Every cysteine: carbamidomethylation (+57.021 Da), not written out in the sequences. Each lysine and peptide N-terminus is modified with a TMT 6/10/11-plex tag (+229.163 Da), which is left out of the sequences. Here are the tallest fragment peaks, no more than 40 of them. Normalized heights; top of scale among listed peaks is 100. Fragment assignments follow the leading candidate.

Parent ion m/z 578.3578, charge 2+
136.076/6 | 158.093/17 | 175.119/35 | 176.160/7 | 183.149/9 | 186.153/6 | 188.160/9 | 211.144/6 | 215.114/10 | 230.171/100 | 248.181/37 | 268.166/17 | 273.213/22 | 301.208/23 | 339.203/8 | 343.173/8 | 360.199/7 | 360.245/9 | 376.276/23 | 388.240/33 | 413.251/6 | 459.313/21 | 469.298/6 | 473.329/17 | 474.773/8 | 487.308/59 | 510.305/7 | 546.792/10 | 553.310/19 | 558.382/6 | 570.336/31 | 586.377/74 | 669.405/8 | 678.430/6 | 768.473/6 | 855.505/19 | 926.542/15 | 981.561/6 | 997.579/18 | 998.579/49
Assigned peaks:
y1 +R 175.12
y4 +GAG 360.20
y6 +PL 570.34
y7 +V 669.41
y8 +V 768.47
y9 +S 855.51
b1 +A 301.21
b2 +S 388.24
b3 +V 487.31
b4 +V 586.38
y1-NH3 158.09
y2-NH3 215.11
y4-NH3 343.17
y6-NH3 553.31
b3-H2O 469.30
a1 273.21
a2 360.25
a3 459.31
a4 558.38
PL-CO internal 183.15
PL internal 211.14
PLG internal 268.17
PLGA internal 339.20
whole tag 230.17
Peptide call: ASVVPLGAGR
P(correct): 0.99
Modifications: only the fixed ones
Formula: C48[13C]4H91N14[15N]O14
Calculated mass: 1154.6974 Da
Mass error: +3.1 ppm
Backbone bonds with an ion: 6 of 9
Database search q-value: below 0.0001
Source protein: 3-beta-hydroxysteroid-Delta(8),Delta(7)-isomerase (Ebp, P70245)
Protein positions: 53-62
Order not shown by the fragments: P5-L6, G7-G9

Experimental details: The analysed material came from Mus musculus. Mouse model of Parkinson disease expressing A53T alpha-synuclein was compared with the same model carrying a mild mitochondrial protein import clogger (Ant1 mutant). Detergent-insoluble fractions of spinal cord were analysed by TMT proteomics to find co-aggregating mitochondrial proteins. Experimental condition: material: spinal cord, Triton X-100 insoluble fraction; extract: 0.5% Triton X-100 insoluble fraction. The proteins underwent trypsin digestion. Measurements were performed with Orbitrap Fusion Lumos as the instrument.